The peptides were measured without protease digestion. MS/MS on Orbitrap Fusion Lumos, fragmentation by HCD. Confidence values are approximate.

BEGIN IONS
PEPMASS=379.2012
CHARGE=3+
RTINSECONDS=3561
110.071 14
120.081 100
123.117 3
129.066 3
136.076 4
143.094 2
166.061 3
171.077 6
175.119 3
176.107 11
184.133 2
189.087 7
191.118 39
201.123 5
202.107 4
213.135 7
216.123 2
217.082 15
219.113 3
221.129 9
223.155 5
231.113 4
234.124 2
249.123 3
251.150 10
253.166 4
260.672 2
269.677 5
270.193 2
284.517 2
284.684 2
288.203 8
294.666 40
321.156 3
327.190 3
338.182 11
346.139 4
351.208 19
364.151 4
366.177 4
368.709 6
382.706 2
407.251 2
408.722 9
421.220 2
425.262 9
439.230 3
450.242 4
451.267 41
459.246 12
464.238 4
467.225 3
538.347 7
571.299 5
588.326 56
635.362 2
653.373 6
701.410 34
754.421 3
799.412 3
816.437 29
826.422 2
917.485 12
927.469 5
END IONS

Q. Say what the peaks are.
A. 110.071 (immonium H); 120.081 (immonium F); 136.076 (immonium Y); 189.087 (int TD-CO); 191.118 (a2); 217.082 (int TD); 219.113 (b2); 221.129 (int FT-CO); 223.155 (int LH-CO); 231.113 (int FT-H2O); 249.123 (int FT); 251.150 (int LH); 270.193 (int LR); 294.666 (y4++); 321.156 (y2-NH3); 338.182 (y2); 346.139 (int FTD-H2O); 351.208 (y5++); 364.151 (int FTD); 366.177 (int DLH); 407.251 (int HLR); 408.722 (y6++); 450.242 (y7-H2O++); 451.267 (y3); 459.246 (y7++); 467.225 (int TDLH); 571.299 (y4-NH3); 588.326 (y4); 701.410 (y5); 799.412 (y6-NH3); 816.437 (y6); 917.485 (y7)

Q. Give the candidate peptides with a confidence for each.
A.
1. AFTDLHLRY [near certain, 99%]

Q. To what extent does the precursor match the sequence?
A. The m/z should be 379.2013 in theory, so the error is -0.4 ppm.

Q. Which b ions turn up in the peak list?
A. b2.